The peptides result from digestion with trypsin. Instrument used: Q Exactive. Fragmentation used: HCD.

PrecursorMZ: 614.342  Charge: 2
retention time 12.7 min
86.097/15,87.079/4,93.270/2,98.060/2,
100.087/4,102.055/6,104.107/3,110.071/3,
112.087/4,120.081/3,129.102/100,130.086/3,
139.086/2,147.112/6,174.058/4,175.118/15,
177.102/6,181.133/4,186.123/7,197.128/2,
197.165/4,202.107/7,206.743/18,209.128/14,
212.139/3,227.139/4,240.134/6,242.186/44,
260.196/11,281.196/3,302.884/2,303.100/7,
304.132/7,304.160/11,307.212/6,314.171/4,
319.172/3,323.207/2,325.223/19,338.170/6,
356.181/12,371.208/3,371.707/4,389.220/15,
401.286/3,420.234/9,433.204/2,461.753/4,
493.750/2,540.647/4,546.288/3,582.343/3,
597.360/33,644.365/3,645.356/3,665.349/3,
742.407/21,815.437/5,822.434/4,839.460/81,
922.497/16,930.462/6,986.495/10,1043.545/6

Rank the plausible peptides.
1. LKM(ox)PPVLEER, probability 99%

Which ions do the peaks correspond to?
y1 = 175.118, y2 = 304.160, y3 = 433.204, y4 = 546.288, y5 = 645.356, y6 = 742.407, y6++ = 371.707, y7 = 839.460, y7++ = 420.234, y8 = 986.495, y8++ = 493.750, b2 = 242.186, b3 = 389.220, y7-NH3 = 822.434, y8-CH4SO = 922.497, y8-CH4SO++ = 461.753, b3-CH4SO = 325.223, b3-H2O = 371.208, prec-CH4SO++ = 582.343, internal PPVLEE = 665.349, immonium L/I = 86.097, immonium E = 102.055, immonium R-NH3 = 112.087
Probably mixed in: GKLDGNQDLIR (2+), giving b2 = 186.123, y3 = 401.286, y7 = 815.437, y8 = 930.462, y9 = 1043.545